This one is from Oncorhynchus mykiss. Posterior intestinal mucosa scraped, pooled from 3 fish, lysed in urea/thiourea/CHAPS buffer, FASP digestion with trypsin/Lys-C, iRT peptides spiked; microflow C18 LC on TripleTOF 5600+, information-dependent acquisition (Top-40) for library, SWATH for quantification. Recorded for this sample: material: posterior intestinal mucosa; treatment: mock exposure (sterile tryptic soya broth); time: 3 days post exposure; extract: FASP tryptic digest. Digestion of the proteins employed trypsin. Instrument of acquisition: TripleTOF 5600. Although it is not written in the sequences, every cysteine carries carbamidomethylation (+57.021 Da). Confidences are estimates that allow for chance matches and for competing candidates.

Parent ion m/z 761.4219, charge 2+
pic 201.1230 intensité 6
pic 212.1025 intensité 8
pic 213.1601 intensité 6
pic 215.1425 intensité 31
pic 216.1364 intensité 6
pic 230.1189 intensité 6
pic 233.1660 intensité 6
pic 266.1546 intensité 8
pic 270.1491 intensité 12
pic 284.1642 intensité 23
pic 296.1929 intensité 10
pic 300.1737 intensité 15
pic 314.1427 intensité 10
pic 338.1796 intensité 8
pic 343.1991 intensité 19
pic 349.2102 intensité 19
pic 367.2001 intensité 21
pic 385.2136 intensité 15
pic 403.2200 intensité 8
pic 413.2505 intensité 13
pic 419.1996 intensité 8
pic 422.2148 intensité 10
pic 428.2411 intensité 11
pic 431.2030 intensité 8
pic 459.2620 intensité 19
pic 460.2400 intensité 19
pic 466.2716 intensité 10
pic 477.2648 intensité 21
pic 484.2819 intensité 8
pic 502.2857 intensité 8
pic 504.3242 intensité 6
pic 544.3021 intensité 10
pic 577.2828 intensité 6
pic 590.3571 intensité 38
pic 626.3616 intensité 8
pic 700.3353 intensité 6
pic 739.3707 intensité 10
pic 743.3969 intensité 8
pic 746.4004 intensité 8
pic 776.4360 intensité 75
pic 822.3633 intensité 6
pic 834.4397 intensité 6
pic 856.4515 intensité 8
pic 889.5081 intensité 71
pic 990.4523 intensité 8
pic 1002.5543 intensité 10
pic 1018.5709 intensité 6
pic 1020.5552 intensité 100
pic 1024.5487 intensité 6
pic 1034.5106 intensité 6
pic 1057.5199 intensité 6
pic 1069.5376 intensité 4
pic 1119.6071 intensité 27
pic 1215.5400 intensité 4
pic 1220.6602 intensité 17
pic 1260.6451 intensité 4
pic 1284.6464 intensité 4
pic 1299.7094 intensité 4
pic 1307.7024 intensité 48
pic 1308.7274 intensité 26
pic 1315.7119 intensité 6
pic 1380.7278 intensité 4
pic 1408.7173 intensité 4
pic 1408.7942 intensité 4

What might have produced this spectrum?
LTSTVMLWLQTTK (confident)

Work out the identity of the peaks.
  201.1230 internal TV
  215.1425 b2
  284.1642 b3-H2O
  343.1991 internal LQT
  349.2102 y3
  385.2136 b4-H2O
  403.2200 b4
  459.2620 y4-H2O
  460.2400 y4-NH3
  477.2648 y4
  484.2819 b5-H2O
  502.2857 b5
  590.3571 y5
  746.4004 b7
  776.4360 y6
  889.5081 y7
  1002.5543 y8-H2O
  1020.5552 y8
  1119.6071 y9
  1220.6602 y10
  1307.7024 y11

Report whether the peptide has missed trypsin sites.
None were missed.